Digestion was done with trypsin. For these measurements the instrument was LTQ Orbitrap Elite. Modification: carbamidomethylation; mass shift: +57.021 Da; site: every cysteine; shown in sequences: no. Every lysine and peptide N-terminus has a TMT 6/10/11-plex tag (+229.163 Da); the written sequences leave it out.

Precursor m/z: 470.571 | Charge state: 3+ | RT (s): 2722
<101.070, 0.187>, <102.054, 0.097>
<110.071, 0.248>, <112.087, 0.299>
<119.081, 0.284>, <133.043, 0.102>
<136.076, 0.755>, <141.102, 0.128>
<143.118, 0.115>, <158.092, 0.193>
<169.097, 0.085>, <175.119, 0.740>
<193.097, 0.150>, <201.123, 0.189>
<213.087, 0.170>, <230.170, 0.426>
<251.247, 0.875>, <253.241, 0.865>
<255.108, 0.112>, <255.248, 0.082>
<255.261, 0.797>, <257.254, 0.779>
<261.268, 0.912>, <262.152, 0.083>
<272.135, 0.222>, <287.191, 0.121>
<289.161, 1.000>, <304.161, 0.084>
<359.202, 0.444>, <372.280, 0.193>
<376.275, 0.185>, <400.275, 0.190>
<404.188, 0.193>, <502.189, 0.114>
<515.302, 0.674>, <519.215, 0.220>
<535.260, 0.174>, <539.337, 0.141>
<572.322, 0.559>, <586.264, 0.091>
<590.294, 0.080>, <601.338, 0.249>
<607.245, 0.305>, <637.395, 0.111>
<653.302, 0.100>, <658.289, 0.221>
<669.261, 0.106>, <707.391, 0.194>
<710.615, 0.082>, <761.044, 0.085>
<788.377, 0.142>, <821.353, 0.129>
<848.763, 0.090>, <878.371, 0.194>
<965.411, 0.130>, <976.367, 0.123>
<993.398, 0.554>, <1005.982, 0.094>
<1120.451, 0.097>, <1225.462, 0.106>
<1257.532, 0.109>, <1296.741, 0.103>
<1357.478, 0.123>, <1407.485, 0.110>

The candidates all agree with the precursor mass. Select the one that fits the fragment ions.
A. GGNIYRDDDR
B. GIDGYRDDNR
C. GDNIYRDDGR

B; GIDGYRDDNR.

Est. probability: 99%
Explained peaks: 289.161 -> y2, 136.076 -> imm Y, 175.119 -> y1, 515.302 -> b3, 572.322 -> b4, 993.398 -> y8-NH3, 230.170 -> cleaved tag, 112.087 -> imm R-NH3, 272.135 -> y2-NH3, 658.289 -> y5-NH3, 519.215 -> y4, 878.371 -> y7-NH3, 404.188 -> y3, 158.092 -> y1-NH3, 372.280 -> a2, 400.275 -> b2, 821.353 -> y6-NH3, 287.191 -> b1, 502.189 -> y4-NH3